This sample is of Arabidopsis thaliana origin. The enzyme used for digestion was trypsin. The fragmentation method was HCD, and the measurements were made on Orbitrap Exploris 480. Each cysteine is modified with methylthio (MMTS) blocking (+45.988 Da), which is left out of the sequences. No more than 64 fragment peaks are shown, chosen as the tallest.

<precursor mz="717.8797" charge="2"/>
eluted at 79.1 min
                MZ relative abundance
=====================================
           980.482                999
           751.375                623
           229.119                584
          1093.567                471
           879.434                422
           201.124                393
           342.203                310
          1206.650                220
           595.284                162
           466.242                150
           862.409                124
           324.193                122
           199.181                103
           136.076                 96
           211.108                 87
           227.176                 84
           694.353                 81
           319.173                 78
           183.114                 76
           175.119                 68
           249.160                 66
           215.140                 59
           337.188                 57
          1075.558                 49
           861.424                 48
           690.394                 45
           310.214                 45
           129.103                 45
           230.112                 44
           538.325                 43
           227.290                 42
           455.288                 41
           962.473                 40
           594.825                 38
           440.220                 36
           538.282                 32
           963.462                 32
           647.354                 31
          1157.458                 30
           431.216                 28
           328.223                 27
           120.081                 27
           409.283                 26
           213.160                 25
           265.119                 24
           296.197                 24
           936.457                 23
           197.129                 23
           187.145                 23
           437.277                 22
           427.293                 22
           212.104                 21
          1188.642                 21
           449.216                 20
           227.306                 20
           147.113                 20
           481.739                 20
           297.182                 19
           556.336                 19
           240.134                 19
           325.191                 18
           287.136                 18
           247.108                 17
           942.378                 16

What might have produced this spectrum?
EVLLTQGVEFGSR
Estimated confidence: 99%

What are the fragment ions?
{"120.081": "imm. F", "175.119": "y1", "187.145": "LT-CO internal", "197.129": "LT-H2O internal", "199.181": "LL-CO internal", "201.124": "a2", "211.108": "b2-H2O", "212.104": "TQ-H2O internal", "213.160": "VL internal", "215.140": "LT internal", "227.176": "LL internal", "229.119": "b2", "230.112": "TQ internal", "287.136": "TQG internal", "310.214": "LLT-H2O internal", "319.173": "y3", "324.193": "b3-H2O", "328.223": "LLT internal", "342.203": "b3", "427.293": "a4", "431.216": "y8-H2O++", "437.277": "b4-H2O", "440.220": "y8++", "449.216": "y4-NH3", "455.288": "b4", "466.242": "y4", "481.739": "y9-H2O++", "538.282": "y10-H2O++", "538.325": "b5-H2O", "556.336": "b5", "594.825": "y11-H2O++", "595.284": "y5", "694.353": "y6", "751.375": "y7", "861.424": "y8-H2O", "862.409": "y8-NH3", "879.434": "y8", "962.473": "y9-H2O", "963.462": "y9-NH3", "980.482": "y9", "1075.558": "y10-H2O", "1093.567": "y10", "1188.642": "y11-H2O", "1206.650": "y11"}